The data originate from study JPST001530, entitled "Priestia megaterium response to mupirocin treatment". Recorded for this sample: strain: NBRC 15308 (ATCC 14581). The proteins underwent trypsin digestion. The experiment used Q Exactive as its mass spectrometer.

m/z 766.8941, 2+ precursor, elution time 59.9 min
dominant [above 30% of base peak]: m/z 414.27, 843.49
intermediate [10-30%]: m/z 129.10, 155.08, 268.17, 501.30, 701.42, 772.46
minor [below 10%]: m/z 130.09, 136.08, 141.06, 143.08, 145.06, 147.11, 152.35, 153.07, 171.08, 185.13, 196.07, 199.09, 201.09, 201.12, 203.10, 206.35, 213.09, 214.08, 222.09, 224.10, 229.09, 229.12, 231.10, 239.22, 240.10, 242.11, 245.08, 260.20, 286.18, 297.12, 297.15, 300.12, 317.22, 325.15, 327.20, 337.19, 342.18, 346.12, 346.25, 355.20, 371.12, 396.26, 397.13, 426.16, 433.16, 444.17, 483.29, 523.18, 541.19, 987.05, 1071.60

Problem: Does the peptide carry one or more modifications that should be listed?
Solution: The answer is no.

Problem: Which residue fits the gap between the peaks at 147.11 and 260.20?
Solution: Gap: 113.09 | Match: leucine or isoleucine (L/I) | Residue mass: 113.08

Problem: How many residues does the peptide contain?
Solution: Number of residues: 16.

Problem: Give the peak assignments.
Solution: y1-H2O = 129.10 | y1-NH3 = 130.09 | internal-AA = 143.08 | b2 = 145.06 | y1 = 147.11 | internal-PG = 155.08 | internal-SI = 201.12 | internal-TE-CO = 203.10 | internal-TE-H2O = 213.09 | b3-H2O = 214.08 | internal-SPG-H2O = 224.10 | internal-DI = 229.12 | internal-TE = 231.10 | internal-SPG = 242.11 | internal-ED = 245.08 | y2 = 260.20 | internal-PGL = 268.17 | y3 = 317.22 | internal-TED = 346.12 | internal-ISPG = 355.20 | y4-H2O = 396.26 | y4 = 414.27 | internal-STED = 433.16 | b5-H2O = 444.17 | y5-H2O = 483.29 | y5 = 501.30 | y7 = 701.42 | y8 = 772.46 | y9 = 843.49 | y11 = 1071.60

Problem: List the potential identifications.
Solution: GSSTEDIAASISPGLK [confident]

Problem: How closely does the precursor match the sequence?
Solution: Calculation gives m/z 766.8938, hence an error of +0.4 ppm.